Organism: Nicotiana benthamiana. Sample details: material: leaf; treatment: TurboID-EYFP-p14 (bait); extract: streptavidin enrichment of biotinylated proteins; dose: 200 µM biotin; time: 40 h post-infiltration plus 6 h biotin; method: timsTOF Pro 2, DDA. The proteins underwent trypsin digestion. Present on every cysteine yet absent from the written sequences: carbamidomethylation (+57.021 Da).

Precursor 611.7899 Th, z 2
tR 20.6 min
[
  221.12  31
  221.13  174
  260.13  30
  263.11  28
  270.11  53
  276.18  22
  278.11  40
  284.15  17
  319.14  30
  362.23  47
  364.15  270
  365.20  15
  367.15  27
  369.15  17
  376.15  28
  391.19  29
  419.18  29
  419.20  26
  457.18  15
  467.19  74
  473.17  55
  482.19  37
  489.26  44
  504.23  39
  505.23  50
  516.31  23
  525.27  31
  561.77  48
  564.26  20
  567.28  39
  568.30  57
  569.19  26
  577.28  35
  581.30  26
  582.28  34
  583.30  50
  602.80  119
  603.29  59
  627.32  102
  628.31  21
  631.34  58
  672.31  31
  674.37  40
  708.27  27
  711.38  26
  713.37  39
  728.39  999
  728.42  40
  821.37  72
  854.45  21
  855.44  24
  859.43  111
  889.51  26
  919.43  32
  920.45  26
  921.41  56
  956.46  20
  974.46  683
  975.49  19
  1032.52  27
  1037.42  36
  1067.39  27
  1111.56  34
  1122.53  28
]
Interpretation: TFDMPDGAIQK [near certain]
Modifications: none
Chemical formula: C53H83N13O18S
Monoisotopic mass: 1221.5700 Da
Mass error: -3.9 ppm
Matched intensity: 58%
Bonds covered: 5 of 10
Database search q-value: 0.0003
Peaks accounted for:
221.13 → a2
270.11 → int. PDG
364.15 → b3
516.31 → y5
582.28 → int. PDGAIQ
602.80 → precursor-H2O^2+
631.34 → y6
728.39 → y7
859.43 → y8
956.46 → y9-H2O
974.46 → y9